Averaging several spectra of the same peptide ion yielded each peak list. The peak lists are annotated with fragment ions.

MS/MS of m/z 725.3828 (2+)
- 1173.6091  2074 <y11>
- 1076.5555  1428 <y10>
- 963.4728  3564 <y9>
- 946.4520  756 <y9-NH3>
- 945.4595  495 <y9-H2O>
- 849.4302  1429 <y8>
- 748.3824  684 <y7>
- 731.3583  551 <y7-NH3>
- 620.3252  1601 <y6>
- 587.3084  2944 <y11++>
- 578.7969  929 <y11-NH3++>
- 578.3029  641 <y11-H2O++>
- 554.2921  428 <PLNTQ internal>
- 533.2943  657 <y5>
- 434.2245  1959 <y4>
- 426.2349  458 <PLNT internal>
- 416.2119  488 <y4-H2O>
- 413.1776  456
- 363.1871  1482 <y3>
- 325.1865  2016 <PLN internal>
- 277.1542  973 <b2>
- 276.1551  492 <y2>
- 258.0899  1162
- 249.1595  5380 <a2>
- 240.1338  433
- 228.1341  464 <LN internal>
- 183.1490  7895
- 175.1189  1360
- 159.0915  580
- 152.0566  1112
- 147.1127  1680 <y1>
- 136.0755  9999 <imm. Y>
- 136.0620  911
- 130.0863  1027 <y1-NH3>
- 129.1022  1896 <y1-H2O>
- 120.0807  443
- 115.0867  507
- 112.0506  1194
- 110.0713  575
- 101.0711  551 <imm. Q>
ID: YLPLNTQSVASEK
Match probability: 99%
Elemental formula: C64H104N16O22 | Calculated mass: 1448.7511 Da | Cleavages seen: 11 of 12

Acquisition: The origin of the sample is Escherichia coli. Tandem mass spectra were obtained by HCD.